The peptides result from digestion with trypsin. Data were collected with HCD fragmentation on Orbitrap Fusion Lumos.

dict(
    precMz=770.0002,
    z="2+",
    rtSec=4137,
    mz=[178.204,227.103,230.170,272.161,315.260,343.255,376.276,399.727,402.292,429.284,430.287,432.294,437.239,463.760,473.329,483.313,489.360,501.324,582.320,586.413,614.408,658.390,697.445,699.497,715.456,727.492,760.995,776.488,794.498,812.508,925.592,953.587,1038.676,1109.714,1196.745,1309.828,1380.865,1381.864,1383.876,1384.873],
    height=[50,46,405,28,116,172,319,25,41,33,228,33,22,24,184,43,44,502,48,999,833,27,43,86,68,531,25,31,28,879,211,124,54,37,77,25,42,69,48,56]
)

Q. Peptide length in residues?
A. 10 residues.

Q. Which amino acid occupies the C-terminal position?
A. Lysine (K).

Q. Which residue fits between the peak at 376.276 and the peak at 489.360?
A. Gap 113.084: leucine or isoleucine (L/I), residue mass 113.084.

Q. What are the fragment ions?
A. 227.103 -> PE internal, 230.170 -> intact tag, 272.161 -> SAL internal, 315.260 -> a1, 343.255 -> b1, 376.276 -> y1, 402.292 -> a2, 430.287 -> b2, 437.239 -> LPEP internal, 473.329 -> a3, 483.313 -> b3-H2O, 489.360 -> y2, 501.324 -> b3, 586.413 -> y3, 614.408 -> b4, 697.445 -> y4-H2O, 699.497 -> a5, 715.456 -> y4, 727.492 -> b5, 760.995 -> parent-H2O^2, 794.498 -> y5-H2O, 812.508 -> y5, 925.592 -> y6, 953.587 -> b7, 1038.676 -> y7, 1109.714 -> y8, 1196.745 -> y9

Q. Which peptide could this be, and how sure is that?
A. (tmt)-LSALLPEPLK(tmt) (confident)

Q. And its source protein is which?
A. Alanine--glyoxylate aminotransferase 2, mitochondrial (Agxt2, Q3UEG6), residues 152 to 161.